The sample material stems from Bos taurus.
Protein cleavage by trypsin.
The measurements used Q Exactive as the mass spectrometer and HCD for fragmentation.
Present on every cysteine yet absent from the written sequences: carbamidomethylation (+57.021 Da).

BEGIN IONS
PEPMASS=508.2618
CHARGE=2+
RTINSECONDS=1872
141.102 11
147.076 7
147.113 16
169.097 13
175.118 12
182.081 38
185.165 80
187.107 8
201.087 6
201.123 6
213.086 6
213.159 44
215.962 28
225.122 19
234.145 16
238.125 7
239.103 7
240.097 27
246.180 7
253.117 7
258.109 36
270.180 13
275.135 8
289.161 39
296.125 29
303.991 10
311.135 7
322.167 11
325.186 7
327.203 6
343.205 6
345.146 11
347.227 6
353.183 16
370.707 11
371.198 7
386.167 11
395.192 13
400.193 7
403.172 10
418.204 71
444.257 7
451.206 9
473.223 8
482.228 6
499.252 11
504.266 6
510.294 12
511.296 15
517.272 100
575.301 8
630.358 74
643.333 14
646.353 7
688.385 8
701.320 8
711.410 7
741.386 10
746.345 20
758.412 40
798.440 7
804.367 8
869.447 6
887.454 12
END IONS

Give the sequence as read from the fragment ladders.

The precursor at m/z 508.2618 with charge 2+ has a neutral mass of 1014.509 Da.

We read the y series from the C-terminus, starting from water plus a proton (19.018):
y1 175.118: +156.100 = R
y(n) 289.161: +114.043 = maybe N, or G + G
y(n) 418.204: +129.043 = E
y(n) 517.272: +99.068 = V
y(n) 630.358: +113.086 = L/I
y(n) 758.412: +128.054 = Q
y(n) 887.454: +129.042 = E
The last y ion falls 128.06 short of MH+, which corresponds to possibly Q, or A + G

b ions: N-terminus first, starting mass one proton (1.007):
b(n) 258.109: +257.102 = possibly A + W, or C(+57.02) + P, or E + Q
b(n) 386.167: +128.058 = Q
b(n) 499.252: +113.085 = L/I

Sequence with mass gaps: [gap 128.06]EQLVE[gap 114.043]R. Read L as L or I.

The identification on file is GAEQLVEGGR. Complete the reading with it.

The gap of 128.06 is GA, calculated 128.059.
The gap of 114.043 is GG, calculated 114.043.
Calculated mass 1014.509 Da; observed 1014.509 Da.

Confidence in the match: confident, 99%
Ions assigned: y(1) (175.118), LV-28 internal (185.165), AE internal (201.087), LV internal (213.159), b(3)-18 (240.097), b(3) (258.109), y(3) (289.161), y(7)-18(2+) (370.707), y(7)-17(2+) (371.198), b(4) (386.167), y(4)-18 (400.193), y(4) (418.204), b(5)-17 (482.228), b(5) (499.252), y(5) (517.272), y(6) (630.358), y(7)-17 (741.386), y(7) (758.412), y(8)-18 (869.447), y(8) (887.454)